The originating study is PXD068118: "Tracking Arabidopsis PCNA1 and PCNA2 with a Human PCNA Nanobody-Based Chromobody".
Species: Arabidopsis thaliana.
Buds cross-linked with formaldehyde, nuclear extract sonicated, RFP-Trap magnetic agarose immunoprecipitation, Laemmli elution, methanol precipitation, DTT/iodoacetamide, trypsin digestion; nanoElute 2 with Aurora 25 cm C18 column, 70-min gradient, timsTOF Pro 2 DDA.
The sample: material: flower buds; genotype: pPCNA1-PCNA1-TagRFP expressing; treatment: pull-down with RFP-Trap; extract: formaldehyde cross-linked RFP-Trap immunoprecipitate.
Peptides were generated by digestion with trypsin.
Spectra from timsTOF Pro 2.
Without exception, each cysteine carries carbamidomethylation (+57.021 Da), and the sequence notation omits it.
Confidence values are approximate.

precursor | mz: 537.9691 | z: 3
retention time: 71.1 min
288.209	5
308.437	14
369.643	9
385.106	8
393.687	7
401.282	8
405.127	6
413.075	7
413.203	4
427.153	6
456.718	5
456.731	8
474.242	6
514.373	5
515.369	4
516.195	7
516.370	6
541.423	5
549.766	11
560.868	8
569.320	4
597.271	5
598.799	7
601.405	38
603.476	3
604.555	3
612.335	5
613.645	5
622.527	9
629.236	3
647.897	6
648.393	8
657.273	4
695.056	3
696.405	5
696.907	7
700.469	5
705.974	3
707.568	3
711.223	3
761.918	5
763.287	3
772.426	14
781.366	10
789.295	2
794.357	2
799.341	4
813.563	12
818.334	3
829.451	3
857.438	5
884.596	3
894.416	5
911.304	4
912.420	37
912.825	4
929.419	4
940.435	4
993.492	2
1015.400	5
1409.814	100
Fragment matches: 401.282 = y3+; 514.373 = y4+; 601.405 = y5+; 700.469 = y6+; 813.563 = y7+; 884.596 = y8+; 560.868 = y10++; 647.897 = y12++; 1409.814 = y13+; 629.236 = b6+; 799.341 = b8+; 912.420 = b9+; 456.718 = b9++; 549.766 = b11++; 696.405 = y13-H2O++; 761.918 = y14-H2O++; 894.416 = b9-H2O+; 993.492 = b10-H2O+; 648.393 = y12++ isotope; 696.907 = y13-H2O++ isotope
Putative IDs:
* AMDSSHVALVSLLLR - 0.99
Modifications: none
Neutral mass: 1610.885 Da
Termini: one end was not made by the enzyme